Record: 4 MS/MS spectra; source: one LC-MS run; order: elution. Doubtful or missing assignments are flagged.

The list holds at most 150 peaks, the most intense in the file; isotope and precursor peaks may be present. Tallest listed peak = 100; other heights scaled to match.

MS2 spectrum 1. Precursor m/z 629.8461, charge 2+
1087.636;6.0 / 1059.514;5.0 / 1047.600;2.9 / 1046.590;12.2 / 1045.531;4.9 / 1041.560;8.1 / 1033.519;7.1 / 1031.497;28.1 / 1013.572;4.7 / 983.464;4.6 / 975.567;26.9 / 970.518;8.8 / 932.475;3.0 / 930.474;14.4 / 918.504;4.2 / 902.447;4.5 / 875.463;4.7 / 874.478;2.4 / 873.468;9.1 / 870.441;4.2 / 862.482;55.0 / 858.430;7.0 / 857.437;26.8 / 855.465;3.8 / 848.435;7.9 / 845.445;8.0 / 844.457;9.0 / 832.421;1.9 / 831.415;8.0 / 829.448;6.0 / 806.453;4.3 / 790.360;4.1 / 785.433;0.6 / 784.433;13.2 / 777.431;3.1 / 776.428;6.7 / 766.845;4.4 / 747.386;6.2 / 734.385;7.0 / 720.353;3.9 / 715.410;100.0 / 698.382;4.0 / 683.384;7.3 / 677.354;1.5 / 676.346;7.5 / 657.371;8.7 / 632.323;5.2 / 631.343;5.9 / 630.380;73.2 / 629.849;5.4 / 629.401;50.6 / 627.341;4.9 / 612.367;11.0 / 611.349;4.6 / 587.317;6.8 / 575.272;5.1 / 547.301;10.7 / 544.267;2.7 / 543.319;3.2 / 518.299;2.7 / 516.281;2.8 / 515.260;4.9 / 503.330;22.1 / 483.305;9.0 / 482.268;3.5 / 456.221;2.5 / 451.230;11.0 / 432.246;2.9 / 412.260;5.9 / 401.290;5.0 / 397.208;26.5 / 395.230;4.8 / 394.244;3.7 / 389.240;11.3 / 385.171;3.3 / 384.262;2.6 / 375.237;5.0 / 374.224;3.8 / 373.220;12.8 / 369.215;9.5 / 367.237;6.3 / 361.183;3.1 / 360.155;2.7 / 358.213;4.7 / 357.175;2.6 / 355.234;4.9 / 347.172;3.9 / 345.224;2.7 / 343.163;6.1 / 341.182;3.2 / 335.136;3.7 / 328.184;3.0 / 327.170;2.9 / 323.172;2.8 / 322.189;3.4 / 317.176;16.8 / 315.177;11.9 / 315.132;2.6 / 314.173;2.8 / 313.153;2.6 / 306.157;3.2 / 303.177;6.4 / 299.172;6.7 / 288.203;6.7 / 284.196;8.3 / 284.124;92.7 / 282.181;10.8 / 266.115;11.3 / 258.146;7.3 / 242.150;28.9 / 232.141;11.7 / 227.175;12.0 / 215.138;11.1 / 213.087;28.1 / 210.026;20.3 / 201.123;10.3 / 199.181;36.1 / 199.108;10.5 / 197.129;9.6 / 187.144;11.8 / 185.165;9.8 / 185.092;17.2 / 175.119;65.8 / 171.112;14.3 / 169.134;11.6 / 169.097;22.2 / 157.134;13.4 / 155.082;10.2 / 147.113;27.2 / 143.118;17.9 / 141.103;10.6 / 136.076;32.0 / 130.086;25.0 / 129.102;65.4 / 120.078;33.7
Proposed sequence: DPALFPDSRLK
Estimated probability: 0.95
PTMs: none
Bond coverage: 6 of 10
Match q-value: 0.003
From protein: Methane monooxygenase (MELA_02441, A0A564ZMG2)
Protein positions: 325-335
Marked peaks: 715.410 (y6+); 284.124 (b3+); 129.102 (y1-H2O+); 862.482 (y7+); 213.087 (b2+); 147.113 (y1+); 975.567 (y8+); 397.208 (b4+); 130.086 (y1-NH3+); 503.330 (y4+); 185.092 (a2+); 1046.590 (y9+); 266.115 (b3-H2O+); 282.181 (int PAL); 369.215 (a4+); 845.445 (y7-NH3+); 358.213 (y6++); 698.382 (y6-NH3+); 1047.600 (y9+ iso1); 360.155 (int FPD); 456.221 (int PDSR)

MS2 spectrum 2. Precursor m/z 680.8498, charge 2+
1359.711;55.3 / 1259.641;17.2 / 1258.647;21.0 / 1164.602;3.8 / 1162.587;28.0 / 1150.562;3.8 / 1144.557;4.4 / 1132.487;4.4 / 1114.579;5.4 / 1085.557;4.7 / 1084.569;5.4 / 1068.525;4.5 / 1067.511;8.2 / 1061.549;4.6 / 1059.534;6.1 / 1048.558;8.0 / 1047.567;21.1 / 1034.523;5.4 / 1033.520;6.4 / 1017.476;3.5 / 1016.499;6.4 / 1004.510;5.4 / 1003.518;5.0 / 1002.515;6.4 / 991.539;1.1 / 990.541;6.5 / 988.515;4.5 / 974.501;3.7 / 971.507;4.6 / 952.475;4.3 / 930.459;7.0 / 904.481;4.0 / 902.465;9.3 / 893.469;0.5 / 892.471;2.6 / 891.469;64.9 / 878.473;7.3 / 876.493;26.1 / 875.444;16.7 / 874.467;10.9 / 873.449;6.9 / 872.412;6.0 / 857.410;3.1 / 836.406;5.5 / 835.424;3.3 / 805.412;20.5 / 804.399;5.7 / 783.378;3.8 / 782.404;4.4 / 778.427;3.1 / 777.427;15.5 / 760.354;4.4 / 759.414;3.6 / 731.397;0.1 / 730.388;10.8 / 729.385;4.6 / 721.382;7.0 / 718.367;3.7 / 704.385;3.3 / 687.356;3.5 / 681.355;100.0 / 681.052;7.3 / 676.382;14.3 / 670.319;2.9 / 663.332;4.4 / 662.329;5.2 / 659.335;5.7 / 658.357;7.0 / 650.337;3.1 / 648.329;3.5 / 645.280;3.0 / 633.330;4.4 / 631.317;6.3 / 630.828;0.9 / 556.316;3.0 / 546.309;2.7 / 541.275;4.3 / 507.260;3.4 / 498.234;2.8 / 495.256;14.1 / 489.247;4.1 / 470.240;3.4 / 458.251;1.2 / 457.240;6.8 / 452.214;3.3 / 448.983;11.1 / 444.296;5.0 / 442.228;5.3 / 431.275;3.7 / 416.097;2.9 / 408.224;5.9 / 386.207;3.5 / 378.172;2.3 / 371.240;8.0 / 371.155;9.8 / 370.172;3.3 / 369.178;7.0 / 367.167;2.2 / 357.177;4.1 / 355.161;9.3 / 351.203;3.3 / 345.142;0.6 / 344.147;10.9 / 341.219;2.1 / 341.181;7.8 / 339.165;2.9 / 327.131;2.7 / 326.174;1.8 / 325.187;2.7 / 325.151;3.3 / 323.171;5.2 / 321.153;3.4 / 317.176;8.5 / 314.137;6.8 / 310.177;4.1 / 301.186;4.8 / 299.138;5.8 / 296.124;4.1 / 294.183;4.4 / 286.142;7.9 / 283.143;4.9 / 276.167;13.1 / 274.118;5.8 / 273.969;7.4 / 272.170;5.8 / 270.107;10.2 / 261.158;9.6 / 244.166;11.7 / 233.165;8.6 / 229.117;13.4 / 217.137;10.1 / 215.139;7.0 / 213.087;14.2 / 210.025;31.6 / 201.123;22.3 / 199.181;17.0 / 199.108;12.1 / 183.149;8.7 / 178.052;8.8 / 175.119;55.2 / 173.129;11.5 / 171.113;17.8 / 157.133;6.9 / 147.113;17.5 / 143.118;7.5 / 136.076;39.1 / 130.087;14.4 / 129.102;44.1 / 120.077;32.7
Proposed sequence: TPDGVNTTMGIVR
Estimated probability: 0.99
PTMs: none
Bond coverage: 8 of 12
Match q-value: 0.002
From protein: UDP-N-acetylmuramoylalanyl-D-glutamate 2, 6-diaminopimelate ligase (UDP-N-acetylmuramyl-tripeptide synthetase) (MELA_00525, A0A564ZFR0)
Protein positions: 244-256
Marked peaks: 891.469 (y8+); 175.119 (y1+); 1162.587 (y11+); 1047.567 (y10+); 171.113 (a2+); 777.427 (y7+); 676.382 (y6+); 199.108 (b2+); 270.107 (int PDG); 371.155 (b4+); 286.142 (a3+); 369.178 (int PDGV); 873.449 (y8-H2O+); 314.137 (b3+); 990.541 (y9+); 444.296 (y4+); 296.124 (b3-H2O+); 759.414 (y7-H2O+); 452.214 (b5-H2O+); 778.427 (y7+ iso1); 892.471 (y8+ iso1); 991.539 (y9+ iso1); 893.469 (y8+ iso2)

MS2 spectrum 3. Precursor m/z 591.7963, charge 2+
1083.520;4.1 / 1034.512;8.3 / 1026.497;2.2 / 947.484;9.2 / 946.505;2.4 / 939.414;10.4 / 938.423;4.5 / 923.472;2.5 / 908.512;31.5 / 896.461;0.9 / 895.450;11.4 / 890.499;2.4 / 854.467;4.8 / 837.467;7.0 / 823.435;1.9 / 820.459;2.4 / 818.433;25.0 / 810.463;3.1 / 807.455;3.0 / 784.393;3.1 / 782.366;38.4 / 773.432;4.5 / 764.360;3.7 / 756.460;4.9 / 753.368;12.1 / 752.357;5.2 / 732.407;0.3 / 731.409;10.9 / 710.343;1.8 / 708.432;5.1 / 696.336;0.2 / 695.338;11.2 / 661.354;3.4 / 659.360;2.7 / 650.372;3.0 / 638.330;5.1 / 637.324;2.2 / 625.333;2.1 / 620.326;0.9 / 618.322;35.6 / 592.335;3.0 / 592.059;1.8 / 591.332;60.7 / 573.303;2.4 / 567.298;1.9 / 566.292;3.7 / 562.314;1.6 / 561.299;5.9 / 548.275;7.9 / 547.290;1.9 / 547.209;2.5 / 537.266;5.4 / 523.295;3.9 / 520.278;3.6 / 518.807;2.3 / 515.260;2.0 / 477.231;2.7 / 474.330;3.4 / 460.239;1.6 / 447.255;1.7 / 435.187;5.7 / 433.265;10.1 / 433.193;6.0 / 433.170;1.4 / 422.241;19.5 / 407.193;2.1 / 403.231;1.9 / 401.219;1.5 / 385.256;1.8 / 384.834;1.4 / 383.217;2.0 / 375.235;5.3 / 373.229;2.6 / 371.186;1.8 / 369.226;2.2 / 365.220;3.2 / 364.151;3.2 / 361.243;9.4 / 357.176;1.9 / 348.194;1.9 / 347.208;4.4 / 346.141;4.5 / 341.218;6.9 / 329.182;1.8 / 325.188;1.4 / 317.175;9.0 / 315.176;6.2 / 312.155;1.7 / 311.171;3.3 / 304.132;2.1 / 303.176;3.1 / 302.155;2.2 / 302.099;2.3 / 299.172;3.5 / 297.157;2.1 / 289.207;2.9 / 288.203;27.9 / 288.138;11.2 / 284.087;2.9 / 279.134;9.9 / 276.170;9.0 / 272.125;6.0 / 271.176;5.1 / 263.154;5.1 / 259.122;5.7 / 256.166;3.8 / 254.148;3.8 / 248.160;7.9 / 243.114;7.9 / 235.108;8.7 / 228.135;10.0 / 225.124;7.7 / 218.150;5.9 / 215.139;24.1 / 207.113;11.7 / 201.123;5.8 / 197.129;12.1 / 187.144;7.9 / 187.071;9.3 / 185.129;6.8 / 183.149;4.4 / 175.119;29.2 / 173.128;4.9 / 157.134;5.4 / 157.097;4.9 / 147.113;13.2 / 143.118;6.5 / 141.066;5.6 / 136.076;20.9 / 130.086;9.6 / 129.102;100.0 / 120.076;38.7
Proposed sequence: none found
Several fragments fit a peptide of similar m/z: FKAEAYILTK/2 at m/z 592.34, with 147.113 (y1+); 248.160 (y2+); 276.170 (b2+); 347.208 (b3+); 361.243 (y3+); 474.330 (y4+); 547.290 (b5+); 708.432 (y6+); 823.435 (b7+); 837.467 (y7+); 908.512 (y8+)

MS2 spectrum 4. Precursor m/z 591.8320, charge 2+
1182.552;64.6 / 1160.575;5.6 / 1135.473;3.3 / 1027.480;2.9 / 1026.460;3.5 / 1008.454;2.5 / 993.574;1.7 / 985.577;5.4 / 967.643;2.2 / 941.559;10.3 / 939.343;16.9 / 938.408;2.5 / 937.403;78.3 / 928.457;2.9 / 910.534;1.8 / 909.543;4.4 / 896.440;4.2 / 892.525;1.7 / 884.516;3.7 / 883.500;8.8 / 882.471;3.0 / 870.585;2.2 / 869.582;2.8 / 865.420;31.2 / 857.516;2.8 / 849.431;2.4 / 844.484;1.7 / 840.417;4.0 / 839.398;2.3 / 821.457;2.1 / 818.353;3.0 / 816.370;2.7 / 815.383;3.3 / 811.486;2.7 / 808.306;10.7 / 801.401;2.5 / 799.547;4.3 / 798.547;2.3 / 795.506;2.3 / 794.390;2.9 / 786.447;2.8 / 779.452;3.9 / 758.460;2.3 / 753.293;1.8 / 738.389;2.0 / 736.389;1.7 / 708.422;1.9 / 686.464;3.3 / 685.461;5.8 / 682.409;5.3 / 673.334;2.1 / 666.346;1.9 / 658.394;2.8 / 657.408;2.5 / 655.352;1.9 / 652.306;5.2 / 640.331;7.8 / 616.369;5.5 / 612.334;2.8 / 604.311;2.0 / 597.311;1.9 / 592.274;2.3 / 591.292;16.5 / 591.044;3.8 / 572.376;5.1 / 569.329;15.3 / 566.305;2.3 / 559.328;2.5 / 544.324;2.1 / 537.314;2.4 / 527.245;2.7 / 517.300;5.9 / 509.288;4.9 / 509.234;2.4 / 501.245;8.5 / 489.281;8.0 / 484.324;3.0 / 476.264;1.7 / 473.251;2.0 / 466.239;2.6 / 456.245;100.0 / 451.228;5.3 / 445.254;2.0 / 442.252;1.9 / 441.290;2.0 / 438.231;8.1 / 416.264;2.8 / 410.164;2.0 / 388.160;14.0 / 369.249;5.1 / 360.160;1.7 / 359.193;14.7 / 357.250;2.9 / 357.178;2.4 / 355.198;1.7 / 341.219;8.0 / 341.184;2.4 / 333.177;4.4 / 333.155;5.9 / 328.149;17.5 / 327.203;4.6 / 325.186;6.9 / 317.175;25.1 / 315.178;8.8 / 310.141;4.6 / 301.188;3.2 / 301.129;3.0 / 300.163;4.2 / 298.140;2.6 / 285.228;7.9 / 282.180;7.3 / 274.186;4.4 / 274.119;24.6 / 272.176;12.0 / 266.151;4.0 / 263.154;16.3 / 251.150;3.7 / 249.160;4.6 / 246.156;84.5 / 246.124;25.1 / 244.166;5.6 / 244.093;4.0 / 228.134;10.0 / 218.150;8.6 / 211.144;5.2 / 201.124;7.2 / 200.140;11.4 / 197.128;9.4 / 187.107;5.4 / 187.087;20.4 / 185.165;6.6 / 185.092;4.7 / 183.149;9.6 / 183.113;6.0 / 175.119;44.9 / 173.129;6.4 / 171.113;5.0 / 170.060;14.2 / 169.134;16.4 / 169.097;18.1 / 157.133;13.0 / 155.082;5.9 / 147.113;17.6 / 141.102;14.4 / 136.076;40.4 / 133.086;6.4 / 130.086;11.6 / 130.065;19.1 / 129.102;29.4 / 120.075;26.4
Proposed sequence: SWNLIIPPDK
Estimated probability: 0.95
PTMs: none
Bond coverage: 7 of 9
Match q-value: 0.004
From protein: Nitrite reductase (MELA_00586, A0A564ZFX2)
Protein positions: 131-140
Marked peaks: 456.245 (y4+); 129.102 (y1-H2O+); 246.124 (a2+); 274.119 (b2+); 147.113 (y1+); 569.329 (y5+); 359.193 (y3+); 388.160 (b3+); 130.086 (y1-NH3+); 501.245 (b4+); 438.231 (y4-H2O+); 341.219 (int NLI); 682.409 (y6+); 310.141 (int PPD); 909.543 (y8+); 341.184 (y3-H2O+); 473.251 (a4+)

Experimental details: The biological material was derived from Candidatus Methylomirabilis lanthanidiphila. Sample details: material: enriched S-layer patches from bioreactor enrichment culture; medium: nitrite mineral medium with methane; extract: S-layer enrichment (SDS boiling, ultracentrifugation). Digested with trypsin. The instrument used was Q Exactive.